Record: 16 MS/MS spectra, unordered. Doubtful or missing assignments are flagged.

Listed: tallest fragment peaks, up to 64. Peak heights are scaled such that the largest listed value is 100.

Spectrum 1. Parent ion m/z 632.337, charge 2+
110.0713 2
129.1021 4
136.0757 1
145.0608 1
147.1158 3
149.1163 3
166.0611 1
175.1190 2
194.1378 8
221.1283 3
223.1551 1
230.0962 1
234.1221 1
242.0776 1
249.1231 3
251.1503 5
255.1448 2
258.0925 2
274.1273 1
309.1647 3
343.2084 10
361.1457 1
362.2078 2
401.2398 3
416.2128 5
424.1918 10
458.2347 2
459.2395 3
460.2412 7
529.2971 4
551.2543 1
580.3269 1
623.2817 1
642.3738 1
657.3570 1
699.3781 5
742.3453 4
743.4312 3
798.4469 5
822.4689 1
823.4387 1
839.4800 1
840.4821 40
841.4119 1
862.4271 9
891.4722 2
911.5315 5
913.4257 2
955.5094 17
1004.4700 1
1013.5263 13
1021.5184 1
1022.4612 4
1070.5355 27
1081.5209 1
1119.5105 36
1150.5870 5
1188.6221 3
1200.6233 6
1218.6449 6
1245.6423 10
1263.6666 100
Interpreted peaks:
529.30 → y(5)+
657.36 → y(6)+ +Q
1013.53 → y(9)+ +NEL
1150.59 → y(10)+ +H
251.15 → b(2)+ +LH
223.16 → a(2)+
1263.67 → precursor+
110.07 → imm. H
Peptide: LHNELQSGSLR(+10)
Est. probability: 0.40

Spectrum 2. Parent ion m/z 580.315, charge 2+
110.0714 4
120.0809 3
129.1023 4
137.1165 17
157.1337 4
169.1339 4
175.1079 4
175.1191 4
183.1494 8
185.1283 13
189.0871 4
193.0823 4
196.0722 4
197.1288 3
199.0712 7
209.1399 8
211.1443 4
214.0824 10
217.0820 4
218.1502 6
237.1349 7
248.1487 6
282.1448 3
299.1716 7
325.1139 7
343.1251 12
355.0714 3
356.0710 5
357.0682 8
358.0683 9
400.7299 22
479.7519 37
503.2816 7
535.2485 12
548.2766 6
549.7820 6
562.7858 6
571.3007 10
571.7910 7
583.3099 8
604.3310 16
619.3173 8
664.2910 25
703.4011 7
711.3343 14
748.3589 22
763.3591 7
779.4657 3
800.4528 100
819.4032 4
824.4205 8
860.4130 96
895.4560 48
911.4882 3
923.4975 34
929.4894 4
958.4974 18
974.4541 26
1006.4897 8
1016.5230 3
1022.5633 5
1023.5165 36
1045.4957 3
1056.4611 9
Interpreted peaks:
185.13 → y(1)+ +R(+10)
548.28 → y(4)+ +EYA
711.33 → y(5)+ +Y
824.42 → y(6)+ +L
895.46 → y(7)+ +A
1023.52 → y(8)+ +Q
1006.49 → y(8)-NH3+
248.15 → b(2)-NH3+
Peptide: K(+8)QALYEYAR(+10)
Est. probability: 0.99
Chemical formula: C40[13C]12H80N8[15N]6O15; Calculated monoisotopic mass: 1158.6152 Da; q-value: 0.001; From protein: Lipid droplet-regulating VLDL assembly factor AUP1 (AUP1, Q9Y679); Taxon: Homo sapiens

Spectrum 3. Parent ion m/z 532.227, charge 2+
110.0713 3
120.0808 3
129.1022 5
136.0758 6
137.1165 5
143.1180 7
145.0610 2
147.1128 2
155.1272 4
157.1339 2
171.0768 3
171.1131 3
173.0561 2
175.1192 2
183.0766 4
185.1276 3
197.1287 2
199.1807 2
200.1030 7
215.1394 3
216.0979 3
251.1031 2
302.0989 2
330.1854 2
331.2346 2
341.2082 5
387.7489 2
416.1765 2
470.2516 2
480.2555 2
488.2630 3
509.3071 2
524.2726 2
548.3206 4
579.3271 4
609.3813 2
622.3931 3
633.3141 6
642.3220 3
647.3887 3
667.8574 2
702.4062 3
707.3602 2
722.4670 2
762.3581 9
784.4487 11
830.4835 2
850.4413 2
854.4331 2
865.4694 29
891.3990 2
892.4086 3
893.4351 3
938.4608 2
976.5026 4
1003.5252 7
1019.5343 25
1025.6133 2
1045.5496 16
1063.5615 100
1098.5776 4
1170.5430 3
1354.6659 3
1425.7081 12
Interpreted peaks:
155.13 → y(1)+ +K(+8)
341.21 → y(2)+ +W
470.25 → y(3)+ +E
633.31 → y(4)+ +Y
762.36 → y(5)+ +E
891.40 → y(6)+ +E
173.06 → b(2)+ +DG
302.10 → b(3)+ +E
137.12 → y(1)-H2O+
145.06 → a(2)+
136.08 → imm. Y
Peptide: DGEEYEWK(+8)
Est. probability: 0.90
Chemical formula: C41[13C]6H62N8[15N]2O18; Calculated monoisotopic mass: 1062.4386 Da; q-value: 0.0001; From protein: Sodium bicarbonate cotransporter 3 (SLC4A7, Q9Y6M7); Taxon: Homo sapiens

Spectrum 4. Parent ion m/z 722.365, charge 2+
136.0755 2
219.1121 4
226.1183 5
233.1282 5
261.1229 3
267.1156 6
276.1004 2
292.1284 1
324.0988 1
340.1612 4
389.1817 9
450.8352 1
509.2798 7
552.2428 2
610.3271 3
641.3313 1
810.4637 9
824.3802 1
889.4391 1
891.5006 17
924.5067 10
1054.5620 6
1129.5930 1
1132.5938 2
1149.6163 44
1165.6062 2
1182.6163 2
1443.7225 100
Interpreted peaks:
810.46 → y(7)+
924.51 → y(8)+ +N
1149.62 → y(10)+ +PQ
1132.59 → y(10)-NH3+
267.12 → a(2)+
1443.72 → precursor+
340.16 → int PQN
136.08 → imm. Y
Peptide: YMPQNPC(cam)IIATK(+8)
Est. probability: 0.75

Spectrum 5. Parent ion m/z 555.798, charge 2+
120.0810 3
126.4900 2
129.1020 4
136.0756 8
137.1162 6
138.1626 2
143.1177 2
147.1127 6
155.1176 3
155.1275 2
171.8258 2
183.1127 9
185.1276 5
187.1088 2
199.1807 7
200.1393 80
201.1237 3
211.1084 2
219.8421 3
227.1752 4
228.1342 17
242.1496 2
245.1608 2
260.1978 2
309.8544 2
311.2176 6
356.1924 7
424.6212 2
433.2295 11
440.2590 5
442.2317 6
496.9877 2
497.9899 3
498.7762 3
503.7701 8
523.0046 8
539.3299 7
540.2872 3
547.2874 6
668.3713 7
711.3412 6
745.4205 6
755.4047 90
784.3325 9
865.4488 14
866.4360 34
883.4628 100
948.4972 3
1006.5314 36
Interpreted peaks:
155.13 → y(1)+ +K(+8)
311.22 → y(3)+ +GV
440.26 → y(4)+ +E
539.33 → y(5)+ +V
668.37 → y(6)+ +E
755.40 → y(7)+ +S
883.46 → y(8)+ +Q
442.23 → y(8)++
498.78 → y(9)++ +L
228.13 → b(2)+ +NL
356.19 → b(3)+ +Q
137.12 → y(1)-H2O+
865.45 → y(8)-H2O+
866.44 → y(8)-NH3+
433.23 → y(8)-H2O++
211.11 → b(2)-NH3+
200.14 → a(2)+
547.29 → precursor-NH3++
242.15 → int LQ
Peptide: NLQSEVEGVK(+8)
Est. probability: 0.99
Chemical formula: C40[13C]6H79N11[15N]2O18; Calculated monoisotopic mass: 1109.5808 Da; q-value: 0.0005; From protein: Vesicle-associated membrane protein 8 (VAMP8, Q9BV40); Taxon: Homo sapiens

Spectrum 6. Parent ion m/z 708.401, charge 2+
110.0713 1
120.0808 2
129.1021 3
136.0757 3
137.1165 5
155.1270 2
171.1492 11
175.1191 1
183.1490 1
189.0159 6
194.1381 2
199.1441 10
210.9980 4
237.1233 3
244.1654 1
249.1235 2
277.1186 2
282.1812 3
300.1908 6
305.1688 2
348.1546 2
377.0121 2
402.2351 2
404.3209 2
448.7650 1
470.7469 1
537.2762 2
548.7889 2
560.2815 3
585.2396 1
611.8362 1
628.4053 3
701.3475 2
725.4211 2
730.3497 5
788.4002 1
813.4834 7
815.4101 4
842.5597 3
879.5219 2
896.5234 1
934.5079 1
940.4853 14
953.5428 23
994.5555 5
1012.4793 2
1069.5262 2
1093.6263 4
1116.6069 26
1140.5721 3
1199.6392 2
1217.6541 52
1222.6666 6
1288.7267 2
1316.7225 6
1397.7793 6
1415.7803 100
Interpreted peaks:
155.13 → y(1)+ +K(+8)
404.32 → y(3)+ +K(+8)L
879.52 → y(7)+
994.56 → y(8)+ +D
1093.63 → y(9)+ +V
1222.67 → y(10)+ +E
611.84 → y(10)++
194.14 → b(2)+ +GK(+8)
537.28 → b(5)+ +EVD
1012.48 → b(9)+
137.12 → y(1)-H2O+
305.17 → b(3)-H2O+
120.08 → imm. F
Peptide: GK(+8)EVDNFVDK(+8)LK(+8)
Est. probability: 0.85
Chemical formula: C44[13C]18H102N10[15N]6O20; Calculated monoisotopic mass: 1414.7882 Da; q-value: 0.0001; From protein: Coatomer subunit delta (ARCN1, P48444); Taxon: Homo sapiens

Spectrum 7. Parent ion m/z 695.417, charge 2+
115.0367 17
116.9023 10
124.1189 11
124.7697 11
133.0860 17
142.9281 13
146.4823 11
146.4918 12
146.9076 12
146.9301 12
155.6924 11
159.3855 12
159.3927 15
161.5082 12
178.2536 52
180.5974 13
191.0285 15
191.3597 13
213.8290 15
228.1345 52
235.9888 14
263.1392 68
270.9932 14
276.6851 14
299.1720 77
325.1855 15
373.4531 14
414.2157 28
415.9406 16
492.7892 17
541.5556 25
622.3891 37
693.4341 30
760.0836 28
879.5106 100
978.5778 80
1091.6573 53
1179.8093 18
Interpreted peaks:
622.39 → y(5)+
693.43 → y(6)+ +A
879.51 → y(7)+ +W
978.58 → y(8)+ +V
1091.66 → y(9)+ +I
228.13 → b(2)+ +NL
299.17 → b(3)+ +A
325.19 → int PNL
Peptide: NLAIVWAPNLLR(+10)
Est. probability: 0.95
Could also be: NLALVWAPNLLR(+10), 0.05
Leucine and isoleucine cannot be told apart here.
Chemical formula: C59[13C]6H106N14[15N]4O15; Calculated monoisotopic mass: 1388.8168 Da; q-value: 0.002

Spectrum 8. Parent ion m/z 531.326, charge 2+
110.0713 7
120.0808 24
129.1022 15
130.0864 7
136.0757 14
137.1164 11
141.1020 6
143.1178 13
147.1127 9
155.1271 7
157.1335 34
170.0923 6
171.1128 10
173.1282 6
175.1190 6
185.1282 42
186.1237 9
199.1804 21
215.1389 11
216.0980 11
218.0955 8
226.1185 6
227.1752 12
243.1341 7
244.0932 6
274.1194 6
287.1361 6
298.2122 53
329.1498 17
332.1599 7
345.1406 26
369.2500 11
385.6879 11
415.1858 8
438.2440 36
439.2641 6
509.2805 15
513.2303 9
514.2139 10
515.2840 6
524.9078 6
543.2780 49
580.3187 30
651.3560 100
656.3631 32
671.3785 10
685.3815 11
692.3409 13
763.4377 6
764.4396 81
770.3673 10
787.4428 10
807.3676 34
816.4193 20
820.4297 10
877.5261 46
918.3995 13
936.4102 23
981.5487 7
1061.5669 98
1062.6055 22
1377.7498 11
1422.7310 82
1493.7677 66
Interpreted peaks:
155.13 → y(1)+ +K(+8)
438.24 → y(4)+ +PGE
509.28 → y(5)+ +A
580.32 → y(6)+ +A
651.36 → y(7)+ +A
764.44 → y(8)+ +L
877.53 → y(9)+ +I
439.26 → y(9)++
185.13 → b(2)+ +AI
298.21 → b(3)+ +I
137.12 → y(1)-H2O+
157.13 → a(2)+
226.12 → int APG
369.25 → int ILAA
Peptide: AIILAAAPGEK(+8)
Est. probability: 0.99
Chemical formula: C42[13C]6H84N10[15N]2O14; Calculated monoisotopic mass: 1060.6372 Da; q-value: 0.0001; From protein: DNA (cytosine-5)-methyltransferase 1 (DNMT1, P26358); Taxon: Homo sapiens

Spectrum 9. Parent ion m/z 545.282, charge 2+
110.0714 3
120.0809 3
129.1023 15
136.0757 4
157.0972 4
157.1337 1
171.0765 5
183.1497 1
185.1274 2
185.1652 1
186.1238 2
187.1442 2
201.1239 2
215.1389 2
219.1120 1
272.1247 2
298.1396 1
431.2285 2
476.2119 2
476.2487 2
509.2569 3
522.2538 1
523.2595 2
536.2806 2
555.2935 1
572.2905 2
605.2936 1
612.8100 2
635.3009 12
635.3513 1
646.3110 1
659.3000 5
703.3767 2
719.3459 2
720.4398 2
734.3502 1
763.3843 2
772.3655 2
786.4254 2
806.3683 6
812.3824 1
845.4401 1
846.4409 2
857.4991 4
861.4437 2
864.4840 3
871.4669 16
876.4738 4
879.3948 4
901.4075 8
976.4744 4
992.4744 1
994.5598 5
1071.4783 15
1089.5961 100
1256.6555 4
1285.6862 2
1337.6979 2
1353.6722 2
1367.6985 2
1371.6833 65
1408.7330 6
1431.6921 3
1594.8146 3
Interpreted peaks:
185.13 → y(1)+ +R(+10)
659.30 → y(6)+
806.37 → y(7)+ +F
976.47 → y(9)+ +GL
536.28 → precursor-H2O++
120.08 → imm. F
Peptide: IGLFNSSADR(+10)
Est. probability: 0.55

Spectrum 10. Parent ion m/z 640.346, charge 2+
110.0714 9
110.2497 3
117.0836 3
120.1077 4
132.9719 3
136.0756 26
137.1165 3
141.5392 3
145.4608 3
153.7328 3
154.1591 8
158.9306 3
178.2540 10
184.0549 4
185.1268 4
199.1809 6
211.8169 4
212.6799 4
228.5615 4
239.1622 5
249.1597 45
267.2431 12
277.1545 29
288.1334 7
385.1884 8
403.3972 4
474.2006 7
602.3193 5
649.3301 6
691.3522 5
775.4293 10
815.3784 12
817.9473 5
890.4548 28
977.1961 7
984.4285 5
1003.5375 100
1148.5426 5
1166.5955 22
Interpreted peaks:
775.43 → y(6)+
890.45 → y(7)+ +D
1003.54 → y(8)+ +L
1166.60 → y(9)+ +Y
277.15 → b(2)+ +IY
137.12 → y(1)-H2O+
249.16 → a(2)+
474.20 → int DMLN
136.08 → imm. Y
Peptide: IYLDMLNVYK(+8)
Est. probability: 0.80

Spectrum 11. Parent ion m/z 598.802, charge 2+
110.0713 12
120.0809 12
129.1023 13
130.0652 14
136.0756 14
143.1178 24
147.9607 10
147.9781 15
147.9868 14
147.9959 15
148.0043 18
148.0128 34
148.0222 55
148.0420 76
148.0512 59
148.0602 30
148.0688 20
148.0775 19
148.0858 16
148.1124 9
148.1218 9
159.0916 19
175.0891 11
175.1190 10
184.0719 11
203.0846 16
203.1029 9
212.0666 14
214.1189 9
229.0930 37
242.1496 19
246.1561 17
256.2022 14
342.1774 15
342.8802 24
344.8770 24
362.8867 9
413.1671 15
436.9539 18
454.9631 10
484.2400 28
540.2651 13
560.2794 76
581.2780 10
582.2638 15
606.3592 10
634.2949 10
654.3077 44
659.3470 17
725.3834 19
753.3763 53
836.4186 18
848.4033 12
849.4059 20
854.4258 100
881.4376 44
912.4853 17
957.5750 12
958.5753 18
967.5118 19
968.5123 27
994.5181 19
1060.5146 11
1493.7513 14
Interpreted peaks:
540.27 → y(4)+
654.31 → y(5)+ +N
753.38 → y(6)+ +V
881.44 → y(7)+ +Q
994.52 → y(8)+ +L
203.08 → b(2)+ +AM
175.09 → a(2)+
Peptide: AMLQVNPEER(+10)
Est. probability: 0.90
Chemical formula: C43[13C]6H83N11[15N]4O17S; Calculated monoisotopic mass: 1195.5895 Da; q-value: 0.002; From protein: Cyclin-G-associated kinase (GAK, O14976); Taxon: Homo sapiens

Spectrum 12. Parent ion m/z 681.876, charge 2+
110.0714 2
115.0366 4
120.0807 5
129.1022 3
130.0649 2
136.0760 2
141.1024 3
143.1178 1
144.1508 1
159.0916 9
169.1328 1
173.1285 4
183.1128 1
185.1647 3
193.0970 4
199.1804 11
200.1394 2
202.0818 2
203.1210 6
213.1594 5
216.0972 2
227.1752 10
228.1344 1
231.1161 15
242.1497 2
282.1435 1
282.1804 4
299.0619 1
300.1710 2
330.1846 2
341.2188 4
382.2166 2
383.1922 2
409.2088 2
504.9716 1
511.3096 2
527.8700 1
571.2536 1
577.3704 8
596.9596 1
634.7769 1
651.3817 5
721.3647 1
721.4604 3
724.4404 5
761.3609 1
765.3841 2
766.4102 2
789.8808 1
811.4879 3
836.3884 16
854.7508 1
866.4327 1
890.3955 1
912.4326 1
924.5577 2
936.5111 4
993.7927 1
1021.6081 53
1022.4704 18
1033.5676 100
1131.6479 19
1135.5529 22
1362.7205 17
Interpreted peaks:
282.18 → y(2)+ +PR(+10)
651.38 → y(6)+
766.41 → y(7)+ +D
936.51 → y(9)+ +GL
1033.57 → y(10)+ +P
231.12 → b(2)+ +MV
330.18 → b(3)+ +V
203.12 → a(2)+
383.19 → int PGLD
Peptide: MVVPGLDGAQIPR(+10)
Est. probability: 0.99
Chemical formula: C53[13C]6H101N13[15N]4O17S; Calculated monoisotopic mass: 1361.7365 Da; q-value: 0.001; From protein: Fatty acid synthase (FASN, P49327); Taxon: Homo sapiens

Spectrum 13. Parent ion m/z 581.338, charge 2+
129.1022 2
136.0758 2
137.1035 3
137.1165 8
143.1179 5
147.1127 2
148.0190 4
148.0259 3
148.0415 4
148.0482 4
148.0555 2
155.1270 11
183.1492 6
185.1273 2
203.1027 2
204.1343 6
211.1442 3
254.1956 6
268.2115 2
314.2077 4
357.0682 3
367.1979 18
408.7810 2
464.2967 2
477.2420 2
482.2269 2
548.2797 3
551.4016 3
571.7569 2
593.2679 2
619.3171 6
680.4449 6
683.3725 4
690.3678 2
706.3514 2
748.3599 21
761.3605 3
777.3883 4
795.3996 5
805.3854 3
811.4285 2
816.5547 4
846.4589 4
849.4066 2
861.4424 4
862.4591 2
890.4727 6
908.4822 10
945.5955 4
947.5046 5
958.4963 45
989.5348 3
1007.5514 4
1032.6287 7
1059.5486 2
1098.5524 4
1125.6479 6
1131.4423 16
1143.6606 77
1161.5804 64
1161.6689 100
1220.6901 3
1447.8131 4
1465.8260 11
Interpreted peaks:
155.13 → y(1)+ +K(+8)
254.20 → y(2)+ +V
551.40 → y(5)+ +LAL
680.44 → y(6)+ +E
816.55 → y(7)+ +K(+8)
408.78 → y(7)++
945.60 → y(8)+ +E
1032.63 → y(9)+ +S
795.40 → b(7)+
908.48 → b(8)+ +L
1007.55 → b(9)+ +V
137.12 → y(1)-H2O+
464.30 → y(8)-H2O++
593.27 → b(5)-H2O+
706.35 → b(6)-H2O+
777.39 → b(7)-H2O+
890.47 → b(8)-H2O+
989.53 → b(9)-H2O+
1161.67 → precursor+
Peptide: ESEK(+8)ELALVK(+8)
Est. probability: 0.90
Chemical formula: C38[13C]12H88N8[15N]4O18; Calculated monoisotopic mass: 1160.6624 Da; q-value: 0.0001; From protein: Cation-dependent mannose-6-phosphate receptor (M6PR, P20645); Taxon: Homo sapiens

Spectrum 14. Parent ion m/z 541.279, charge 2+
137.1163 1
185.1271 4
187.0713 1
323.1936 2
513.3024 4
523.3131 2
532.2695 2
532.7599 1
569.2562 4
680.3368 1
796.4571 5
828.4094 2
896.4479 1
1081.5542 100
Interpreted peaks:
185.13 → y(1)+ +R(+10)
513.30 → y(4)+ +LNT
828.41 → y(7)+ +AED
569.26 → b(5)+
532.27 → precursor-H2O++
532.76 → precursor-NH3++
1081.55 → precursor+
Peptide: SR(+10)AEDLNTR(+10)
Est. probability: 0.80

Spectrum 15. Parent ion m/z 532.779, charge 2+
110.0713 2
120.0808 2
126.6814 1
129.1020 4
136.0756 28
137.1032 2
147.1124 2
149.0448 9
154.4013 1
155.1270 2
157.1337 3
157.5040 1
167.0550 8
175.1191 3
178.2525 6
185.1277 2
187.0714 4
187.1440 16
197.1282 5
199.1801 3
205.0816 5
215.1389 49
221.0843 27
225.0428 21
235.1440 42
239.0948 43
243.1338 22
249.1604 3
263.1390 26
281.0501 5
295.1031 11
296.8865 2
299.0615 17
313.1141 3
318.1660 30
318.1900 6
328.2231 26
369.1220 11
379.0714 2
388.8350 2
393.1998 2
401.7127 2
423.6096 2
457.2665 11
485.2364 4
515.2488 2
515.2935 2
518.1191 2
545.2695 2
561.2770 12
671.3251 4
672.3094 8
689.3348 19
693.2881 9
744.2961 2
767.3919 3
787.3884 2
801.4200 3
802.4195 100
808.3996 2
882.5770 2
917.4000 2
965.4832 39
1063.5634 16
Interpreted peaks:
155.13 → y(1)+ +K(+8)
318.19 → y(2)+ +Y
561.28 → y(4)+ +NE
689.33 → y(5)+ +Q
802.42 → y(6)+ +L
401.71 → y(6)++
965.48 → y(7)+ +Y
263.14 → b(2)+ +VY
671.33 → y(5)-H2O+
672.31 → y(5)-NH3+
393.20 → y(6)-NH3++
235.14 → a(2)+
485.24 → int LQNE
136.08 → imm. Y
Peptide: VYLQNEYK(+8)
Est. probability: 0.99
Chemical formula: C43[13C]6H73N9[15N]2O15; Calculated monoisotopic mass: 1063.5430 Da; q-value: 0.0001; From protein: Leucine-rich PPR motif-containing protein, mitochondrial (LRPPRC, P42704); Taxon: Homo sapiens

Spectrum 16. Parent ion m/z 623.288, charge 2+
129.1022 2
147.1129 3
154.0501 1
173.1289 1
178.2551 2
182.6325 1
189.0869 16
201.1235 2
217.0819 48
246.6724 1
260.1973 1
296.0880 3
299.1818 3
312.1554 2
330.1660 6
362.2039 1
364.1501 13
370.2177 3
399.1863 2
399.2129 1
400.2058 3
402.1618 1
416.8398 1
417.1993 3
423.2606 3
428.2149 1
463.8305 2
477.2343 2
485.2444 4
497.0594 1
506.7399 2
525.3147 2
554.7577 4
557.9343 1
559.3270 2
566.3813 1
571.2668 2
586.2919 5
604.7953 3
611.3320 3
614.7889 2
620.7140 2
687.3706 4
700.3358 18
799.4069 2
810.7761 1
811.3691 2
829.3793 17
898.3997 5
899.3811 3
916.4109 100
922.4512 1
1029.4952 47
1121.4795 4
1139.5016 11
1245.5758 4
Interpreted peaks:
299.18 → y(3)+ +SGK(+8)
370.22 → y(4)+ +A
485.24 → y(5)+ +D
586.29 → y(6)+ +T
700.34 → y(7)+ +N
829.38 → y(8)+ +E
916.41 → y(9)+ +S
1029.50 → y(10)+ +I
217.08 → b(2)+ +SE
330.17 → b(3)+ +I
417.20 → b(4)+ +S
811.37 → y(8)-H2O+
898.40 → y(9)-H2O+
899.38 → y(9)-NH3+
506.74 → y(10)-NH3++
312.16 → b(3)-H2O+
399.19 → b(4)-H2O+
189.09 → a(2)+
1245.58 → precursor+
173.13 → int IS-CO
201.12 → int IS
402.16 → int NTDA
Peptide: SEISENTDASGK(+8)
Est. probability: 0.99
Chemical formula: C42[13C]6H80N12[15N]2O24; Calculated monoisotopic mass: 1244.5612 Da; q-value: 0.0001; From protein: LIM domain and actin-binding protein 1 (LIMA1, Q9UHB6); Taxon: Homo sapiens

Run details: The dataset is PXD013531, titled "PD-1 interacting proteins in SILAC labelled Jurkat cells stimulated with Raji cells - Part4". organism=Homo sapiens. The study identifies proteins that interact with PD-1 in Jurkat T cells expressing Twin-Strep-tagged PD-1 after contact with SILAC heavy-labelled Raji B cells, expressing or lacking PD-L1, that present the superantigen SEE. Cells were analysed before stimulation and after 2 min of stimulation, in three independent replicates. enzyme=trypsin. Measured on Orbitrap Fusion Lumos. Where isotope peaks gave a fragment's charge, it was converted to its singly charged m/z.